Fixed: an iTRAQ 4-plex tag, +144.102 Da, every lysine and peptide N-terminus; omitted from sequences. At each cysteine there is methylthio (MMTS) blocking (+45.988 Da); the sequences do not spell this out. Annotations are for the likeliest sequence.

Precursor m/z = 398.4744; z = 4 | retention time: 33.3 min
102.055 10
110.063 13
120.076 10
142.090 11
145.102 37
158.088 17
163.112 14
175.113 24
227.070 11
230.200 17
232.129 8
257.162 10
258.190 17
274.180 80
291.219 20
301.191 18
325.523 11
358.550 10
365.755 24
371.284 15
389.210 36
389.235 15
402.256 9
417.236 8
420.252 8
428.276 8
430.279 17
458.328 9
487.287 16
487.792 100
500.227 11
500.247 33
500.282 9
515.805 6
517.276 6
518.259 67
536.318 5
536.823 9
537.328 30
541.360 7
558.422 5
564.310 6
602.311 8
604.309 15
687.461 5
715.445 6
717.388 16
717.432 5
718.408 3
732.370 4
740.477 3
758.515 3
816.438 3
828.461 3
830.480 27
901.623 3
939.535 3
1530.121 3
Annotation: 389.210 is y3 +DVR, 518.259 is y4 +E, 258.190 is b1 +L, 371.284 is b2 +I, 365.755 is b4^2 +SK, 430.279 is b5^2 +E, 487.792 is b6^2 +D, 537.328 is b7^2 +V, 257.162 is y2-NH3, 500.247 is y4-H2O, 602.311 is y9-NH3^2, 230.200 is a1, 517.276 is KED internal, 604.309 is SKED internal, 102.055 is Imm-E
Peptide call: LISKEDVEDVR (99%)
Precursor mass error: -11.5 ppm
Share of listed intensity explained: 45%
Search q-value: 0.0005
Neutral mass: 1589.868 Da
Order not shown by the fragments: S3-K4, D9-R11

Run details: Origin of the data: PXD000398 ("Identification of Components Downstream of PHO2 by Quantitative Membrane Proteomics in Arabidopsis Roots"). Derived from Arabidopsis thaliana. The sample: material: root; fraction: SCX fraction 48. Digestion of the proteins employed trypsin. The mass spectrometer used for acquisition was TripleTOF 5600.